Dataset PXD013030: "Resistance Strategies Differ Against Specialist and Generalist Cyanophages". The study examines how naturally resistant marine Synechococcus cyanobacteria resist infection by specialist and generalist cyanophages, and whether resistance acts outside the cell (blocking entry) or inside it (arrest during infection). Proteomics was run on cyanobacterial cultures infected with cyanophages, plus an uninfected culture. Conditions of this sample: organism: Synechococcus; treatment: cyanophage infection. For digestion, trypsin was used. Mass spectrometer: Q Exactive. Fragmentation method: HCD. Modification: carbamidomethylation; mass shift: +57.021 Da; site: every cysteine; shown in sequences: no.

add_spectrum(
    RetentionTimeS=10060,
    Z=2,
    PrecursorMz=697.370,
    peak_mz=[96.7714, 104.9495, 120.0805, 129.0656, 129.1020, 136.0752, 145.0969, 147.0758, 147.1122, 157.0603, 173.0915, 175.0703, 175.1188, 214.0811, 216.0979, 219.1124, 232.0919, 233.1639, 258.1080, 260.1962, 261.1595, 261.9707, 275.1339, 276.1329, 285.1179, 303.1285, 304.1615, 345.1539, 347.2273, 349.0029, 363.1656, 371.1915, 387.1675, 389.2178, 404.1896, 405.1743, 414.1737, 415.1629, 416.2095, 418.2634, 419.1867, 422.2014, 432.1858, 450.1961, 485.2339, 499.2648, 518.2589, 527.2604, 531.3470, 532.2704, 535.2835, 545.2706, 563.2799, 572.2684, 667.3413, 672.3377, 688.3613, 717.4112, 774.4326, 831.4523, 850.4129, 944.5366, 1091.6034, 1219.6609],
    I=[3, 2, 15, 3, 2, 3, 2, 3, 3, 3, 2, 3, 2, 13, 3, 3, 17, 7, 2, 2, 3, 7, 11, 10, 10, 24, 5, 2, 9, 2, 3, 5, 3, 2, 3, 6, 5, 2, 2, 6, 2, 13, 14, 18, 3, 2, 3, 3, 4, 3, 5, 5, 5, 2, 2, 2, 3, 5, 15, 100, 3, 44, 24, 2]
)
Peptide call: SSGAFIGGGELASLK
Confidence: 99%
Alternatives: nothing close
Modifications: none | Calculated monoisotopic mass: 1392.7249 Da | Intensity explained: 84% | Bond coverage: 12 of 14 | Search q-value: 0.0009 | Peptide ends: one end was not made by the enzyme | Stretches of unproven order: G9-E10
Peak annotations:
  147.1122 y1+
  260.1962 y2+
  347.2273 y3+
  418.2634 y4+
  531.3470 y5+
  717.4112 y7+
  774.4326 y8+
  831.4523 y9+
  944.5366 y10+
  1091.6034 y11+
  1219.6609 y13+
  175.0703 b2+
  232.0919 b3+
  303.1285 b4+
  450.1961 b5+
  563.2799 b6+
  129.1020 y1-H2O+
  157.0603 b2-H2O+
  214.0811 b3-H2O+
  285.1179 b4-H2O+
  432.1858 b5-H2O+
  545.2706 b6-H2O+
  147.0758 a2+
  275.1339 a4+
  422.2014 a5+
  535.2835 a6+
  688.3613 precursor-H2O++
  129.0656 internal GA
  216.0979 internal SGA
  219.1124 internal AF
  233.1639 internal FI-CO
  261.1595 internal FI
  276.1329 internal GAF
  363.1656 internal SGAF
  371.1915 internal GELA
  389.2178 internal GAFI
  120.0805 F immonium